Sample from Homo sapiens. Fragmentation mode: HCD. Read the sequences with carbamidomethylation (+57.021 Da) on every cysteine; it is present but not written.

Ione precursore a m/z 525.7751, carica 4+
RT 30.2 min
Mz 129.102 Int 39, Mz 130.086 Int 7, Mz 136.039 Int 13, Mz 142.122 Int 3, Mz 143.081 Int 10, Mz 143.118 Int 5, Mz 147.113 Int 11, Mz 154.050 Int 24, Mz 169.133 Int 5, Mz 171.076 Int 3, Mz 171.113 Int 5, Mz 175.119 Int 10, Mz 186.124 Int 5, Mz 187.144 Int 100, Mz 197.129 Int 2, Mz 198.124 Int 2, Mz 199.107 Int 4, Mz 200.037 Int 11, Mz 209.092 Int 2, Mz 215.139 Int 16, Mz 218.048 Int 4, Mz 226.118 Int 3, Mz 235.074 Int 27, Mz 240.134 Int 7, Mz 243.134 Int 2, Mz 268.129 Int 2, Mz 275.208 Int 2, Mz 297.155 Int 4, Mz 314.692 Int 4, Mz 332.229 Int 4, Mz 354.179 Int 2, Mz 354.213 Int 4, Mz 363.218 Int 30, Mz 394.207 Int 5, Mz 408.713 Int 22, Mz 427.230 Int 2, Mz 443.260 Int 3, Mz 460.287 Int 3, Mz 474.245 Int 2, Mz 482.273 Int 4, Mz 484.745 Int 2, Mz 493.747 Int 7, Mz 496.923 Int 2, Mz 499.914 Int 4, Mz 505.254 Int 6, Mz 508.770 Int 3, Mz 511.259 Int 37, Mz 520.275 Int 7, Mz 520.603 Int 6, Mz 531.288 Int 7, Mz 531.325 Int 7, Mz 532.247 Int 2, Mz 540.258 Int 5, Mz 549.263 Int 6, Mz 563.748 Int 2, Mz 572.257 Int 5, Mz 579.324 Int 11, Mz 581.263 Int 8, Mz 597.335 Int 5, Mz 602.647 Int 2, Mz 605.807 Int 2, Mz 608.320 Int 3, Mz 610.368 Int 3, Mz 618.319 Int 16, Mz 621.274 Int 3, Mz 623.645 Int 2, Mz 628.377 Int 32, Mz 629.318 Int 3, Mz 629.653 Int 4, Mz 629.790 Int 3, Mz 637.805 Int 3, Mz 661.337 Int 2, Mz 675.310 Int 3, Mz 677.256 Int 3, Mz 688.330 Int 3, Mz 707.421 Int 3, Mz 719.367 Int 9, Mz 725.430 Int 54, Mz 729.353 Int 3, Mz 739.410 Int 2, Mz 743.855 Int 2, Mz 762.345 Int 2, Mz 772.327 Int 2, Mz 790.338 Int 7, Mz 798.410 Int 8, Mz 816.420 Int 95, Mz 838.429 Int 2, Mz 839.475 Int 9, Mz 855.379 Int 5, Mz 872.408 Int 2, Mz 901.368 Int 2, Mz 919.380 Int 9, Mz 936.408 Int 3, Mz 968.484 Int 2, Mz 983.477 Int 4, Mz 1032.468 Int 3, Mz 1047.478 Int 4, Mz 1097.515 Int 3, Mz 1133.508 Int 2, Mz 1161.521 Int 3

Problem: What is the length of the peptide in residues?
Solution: 18 residues long.

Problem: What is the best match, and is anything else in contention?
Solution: {"TLEDM(ox)REIEKNPPAQGKK": 0.99}

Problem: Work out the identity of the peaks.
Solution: 129.10 [y1-H2O], 130.09 [y1-NH3], 147.11 [y1], 187.14 [a2], 197.13 [b2-H2O], 215.14 [b2], 275.21 [y2], 297.16 [int. PAQ], 314.69 [y6++], 332.23 [y3], 354.18 [int. PAQG], 363.22 [y7++], 394.21 [int. PPAQ], 443.26 [y4-NH3], 460.29 [y4], 482.27 [int. PAQGK], 531.33 [y5], 579.32 [int. PPAQGK], 628.38 [y6], 629.32 [y16+++], 629.65 [y16+++ 13C], 688.33 [b11++], 725.43 [y7], 739.41 [y13-NH3++], 762.35 [b6], 839.48 [y8], 968.48 [b17-H2O++], 1133.51 [b9]